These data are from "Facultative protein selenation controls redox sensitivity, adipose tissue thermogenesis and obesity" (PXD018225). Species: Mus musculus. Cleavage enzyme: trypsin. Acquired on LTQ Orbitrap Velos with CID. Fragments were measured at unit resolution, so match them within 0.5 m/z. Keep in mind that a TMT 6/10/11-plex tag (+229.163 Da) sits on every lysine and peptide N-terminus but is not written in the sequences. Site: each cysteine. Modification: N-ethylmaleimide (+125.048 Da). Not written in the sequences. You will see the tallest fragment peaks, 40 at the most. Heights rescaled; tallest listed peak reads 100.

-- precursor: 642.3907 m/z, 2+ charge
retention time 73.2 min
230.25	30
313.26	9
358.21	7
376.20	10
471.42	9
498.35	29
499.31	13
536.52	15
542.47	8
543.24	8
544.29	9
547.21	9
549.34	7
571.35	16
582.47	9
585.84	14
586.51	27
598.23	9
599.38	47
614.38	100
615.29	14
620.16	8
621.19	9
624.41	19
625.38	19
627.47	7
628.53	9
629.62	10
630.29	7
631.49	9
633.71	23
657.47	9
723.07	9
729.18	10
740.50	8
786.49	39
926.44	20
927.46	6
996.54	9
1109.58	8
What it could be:
  QWLEPLLR - 99%
PTMs: only the fixed ones; Molecular formula: C58[13C]4H99N14[15N]O14; Intensity explained: 27%; Cleavages seen: 6 of 7; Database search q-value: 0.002; From protein: Acyl-CoA dehydrogenase family member 11 (Acad11, Q80XL6); Position in protein: 489-496; Protein's organism: Mus musculus; Neutral mass: 1282.767 Da
Identified fragments: b1 358.21, y4 498.35, b2 544.29, y5 627.47, precursor-18(2+) 633.71, b3 657.47, y6 740.50, b4 786.49, y7 926.44, y7 isotope 927.46, b6 996.54, b7 1109.58